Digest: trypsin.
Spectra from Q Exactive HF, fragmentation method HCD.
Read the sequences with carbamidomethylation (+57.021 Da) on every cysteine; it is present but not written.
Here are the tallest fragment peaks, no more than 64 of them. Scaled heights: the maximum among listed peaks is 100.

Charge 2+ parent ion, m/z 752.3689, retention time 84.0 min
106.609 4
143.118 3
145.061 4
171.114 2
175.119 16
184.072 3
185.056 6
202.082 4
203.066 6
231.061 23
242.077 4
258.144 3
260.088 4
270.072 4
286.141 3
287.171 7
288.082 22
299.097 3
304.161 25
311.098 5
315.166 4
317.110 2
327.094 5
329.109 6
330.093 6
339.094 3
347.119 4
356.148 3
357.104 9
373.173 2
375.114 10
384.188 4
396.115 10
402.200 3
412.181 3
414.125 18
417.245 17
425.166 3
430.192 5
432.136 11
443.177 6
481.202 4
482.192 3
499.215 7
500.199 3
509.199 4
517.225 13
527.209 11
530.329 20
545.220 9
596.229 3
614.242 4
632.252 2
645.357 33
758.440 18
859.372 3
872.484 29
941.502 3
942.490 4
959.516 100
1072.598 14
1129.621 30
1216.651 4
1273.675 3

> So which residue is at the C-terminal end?
Arginine, symbol R.

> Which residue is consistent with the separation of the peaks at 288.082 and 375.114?
Spacing 87.032 -> serine (S), residue mass 87.032.

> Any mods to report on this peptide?
No, there is none to report.

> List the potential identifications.
DDGSGLSNLDLIER [near certain]

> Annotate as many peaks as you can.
{"y8": 959.52, "y5": 645.36, "y10": 1129.62, "y7": 872.48, "y2": 304.16, "b2": 231.06, "b3": 288.08, "y4": 530.33, "y6": 758.44, "b5-H2O": 414.13, "y3": 417.25, "y1": 175.12, "y9": 1072.60, "a6": 517.23, "b5": 432.14, "b6-H2O": 527.21, "b4": 375.11, "b6": 545.22, "b4-H2O": 357.10, "a2": 203.07, "SNLD internal": 430.19, "y11": 1216.65, "a3": 260.09, "b7-H2O": 614.24, "LSN internal": 315.17, "y8-NH3": 942.49, "SN internal": 202.08, "GS internal": 145.06, "a4": 347.12, "b3-H2O": 270.07, "SN-H2O internal": 184.07, "GL-CO internal": 143.12, "SGL internal": 258.14, "y12": 1273.68, "y8-H2O": 941.50, "b9": 859.37, "GL internal": 171.11, "b7": 632.25, "DGSG internal": 317.11}

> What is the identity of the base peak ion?
The annotation at m/z 959.516 is y8, which stands for the last 8 residues (SNLDLIER), charge 1+.

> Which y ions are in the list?
y1, y2, y3, y4, y5, y6, y7, y8, y9, y10, y11 and y12.

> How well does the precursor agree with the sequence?
The expected m/z is 752.3679, making the error +1.3 ppm.